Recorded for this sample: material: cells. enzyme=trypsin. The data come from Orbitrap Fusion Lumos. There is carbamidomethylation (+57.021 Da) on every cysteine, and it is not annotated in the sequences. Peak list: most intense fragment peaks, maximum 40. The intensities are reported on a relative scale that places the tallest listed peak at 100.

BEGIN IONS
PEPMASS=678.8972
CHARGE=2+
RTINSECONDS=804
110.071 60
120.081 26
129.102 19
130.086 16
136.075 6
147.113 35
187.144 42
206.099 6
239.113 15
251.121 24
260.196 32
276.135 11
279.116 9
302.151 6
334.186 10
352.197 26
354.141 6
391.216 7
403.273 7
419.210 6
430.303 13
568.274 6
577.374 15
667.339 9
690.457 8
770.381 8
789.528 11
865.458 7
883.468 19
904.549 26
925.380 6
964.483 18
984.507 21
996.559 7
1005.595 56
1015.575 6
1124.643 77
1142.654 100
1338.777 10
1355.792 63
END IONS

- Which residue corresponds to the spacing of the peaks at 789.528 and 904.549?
  Observed 115.021, residue mass 115.027, matched to aspartate (D).

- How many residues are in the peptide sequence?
  The peptide is 12 residues long.

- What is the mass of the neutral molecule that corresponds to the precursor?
  1355.780 Da; that is (m/z − 1.00728) times 2.

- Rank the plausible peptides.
  TIHTDVLFGLLK
Assignment confidence: very high, 99%

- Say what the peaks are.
  immonium H (110.071) | immonium F (120.081) | y1-H2O (129.102) | y1-NH3 (130.086) | y1 (147.113) | a2 (187.144) | internal-HT (239.113) | y2 (260.196) | b3-H2O (334.186) | b3 (352.197) | internal-HTD (354.141) | y4 (430.303) | b5 (568.274) | y5 (577.374) | b6 (667.339) | y6 (690.457) | y7 (789.528) | y8 (904.549) | b9 (984.507) | y9 (1005.595) | y10-H2O (1124.643) | y10 (1142.654)